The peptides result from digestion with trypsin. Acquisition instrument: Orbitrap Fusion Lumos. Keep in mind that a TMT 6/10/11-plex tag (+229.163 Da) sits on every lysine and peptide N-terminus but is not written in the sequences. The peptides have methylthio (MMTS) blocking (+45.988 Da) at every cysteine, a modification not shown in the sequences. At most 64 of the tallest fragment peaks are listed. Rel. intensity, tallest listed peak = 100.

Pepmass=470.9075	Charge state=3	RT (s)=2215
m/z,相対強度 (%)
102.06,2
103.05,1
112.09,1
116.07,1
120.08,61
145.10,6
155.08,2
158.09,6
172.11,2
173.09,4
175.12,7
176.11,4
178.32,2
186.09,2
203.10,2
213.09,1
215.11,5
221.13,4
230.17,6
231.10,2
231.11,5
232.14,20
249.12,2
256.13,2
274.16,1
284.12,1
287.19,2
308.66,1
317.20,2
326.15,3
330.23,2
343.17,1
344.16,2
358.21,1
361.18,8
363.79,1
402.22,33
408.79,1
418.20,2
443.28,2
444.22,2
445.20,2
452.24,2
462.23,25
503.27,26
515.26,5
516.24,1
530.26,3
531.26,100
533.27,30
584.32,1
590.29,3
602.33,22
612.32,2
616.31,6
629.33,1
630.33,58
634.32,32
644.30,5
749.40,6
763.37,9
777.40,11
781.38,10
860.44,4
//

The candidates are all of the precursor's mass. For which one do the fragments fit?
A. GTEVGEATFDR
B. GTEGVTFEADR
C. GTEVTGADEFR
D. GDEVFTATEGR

Option D. Matching the b and y ions to the spectrum gives 2 for A, 3 for B, 2 for C and 12 for D.

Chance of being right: 99%
Peak assignments: {"175.12": "y1", "232.14": "y2", "361.18": "y3", "462.23": "y4", "533.27": "y5", "634.32": "y6", "781.38": "y7", "287.19": "b1", "402.22": "b2", "531.26": "b3", "630.33": "b4", "777.40": "b5", "158.09": "y1-17", "215.11": "y2-17", "343.17": "y3-18", "344.16": "y3-17", "444.22": "y4-18", "445.20": "y4-17", "515.26": "y5-18", "516.24": "y5-17", "616.31": "y6-18", "308.66": "y6-18^2", "763.37": "y7-18", "612.32": "b4-18", "860.44": "b6-18", "503.27": "a3", "602.33": "a4", "749.40": "a5", "145.10": "int TA-28", "155.08": "int TA-18", "173.09": "int TA", "203.10": "int TE-28", "213.09": "int TE-18", "221.13": "int FT-28", "231.10": "int TE", "231.11": "int FT-18", "249.12": "int FT", "102.06": "imm. E", "112.09": "imm. R-17", "120.08": "imm. F", "230.17": "tag ion"}